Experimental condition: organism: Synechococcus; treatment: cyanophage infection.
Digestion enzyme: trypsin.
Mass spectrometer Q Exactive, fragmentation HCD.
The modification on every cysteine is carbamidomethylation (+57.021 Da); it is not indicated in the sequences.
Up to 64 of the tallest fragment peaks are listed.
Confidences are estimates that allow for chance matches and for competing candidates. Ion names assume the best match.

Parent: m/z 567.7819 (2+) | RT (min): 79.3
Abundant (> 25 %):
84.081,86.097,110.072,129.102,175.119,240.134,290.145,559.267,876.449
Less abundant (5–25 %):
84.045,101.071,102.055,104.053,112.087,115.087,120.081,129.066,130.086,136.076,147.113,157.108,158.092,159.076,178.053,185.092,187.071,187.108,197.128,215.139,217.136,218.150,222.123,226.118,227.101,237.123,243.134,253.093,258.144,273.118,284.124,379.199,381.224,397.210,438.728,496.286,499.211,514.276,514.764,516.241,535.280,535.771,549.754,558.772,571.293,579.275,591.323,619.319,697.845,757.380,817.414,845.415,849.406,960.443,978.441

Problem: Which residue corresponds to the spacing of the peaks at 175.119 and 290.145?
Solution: Between the peaks lies a gap of 115.026, matching aspartate (D), for which the residue mass is 115.027.

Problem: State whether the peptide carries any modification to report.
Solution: No, there is none to report.

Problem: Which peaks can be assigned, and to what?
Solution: 84.045 [E-H2O immonium]; 102.055 [E immonium]; 112.087 [R-NH3 immonium]; 120.081 [F immonium]; 157.108 [y1-H2O]; 158.092 [y1-NH3]; 175.119 [y1]; 273.118 [y2-NH3]; 290.145 [y2]; 499.211 [y4-NH3]; 516.241 [y4]; 558.772 [prec-H2O++]; 559.267 [prec-NH3++]; 591.323 [a5]; 619.319 [b5]; 817.414 [a7]; 845.415 [b7]; 849.406 [y7]; 960.443 [b8]

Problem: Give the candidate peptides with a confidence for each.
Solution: RESFVPEDR, 0.99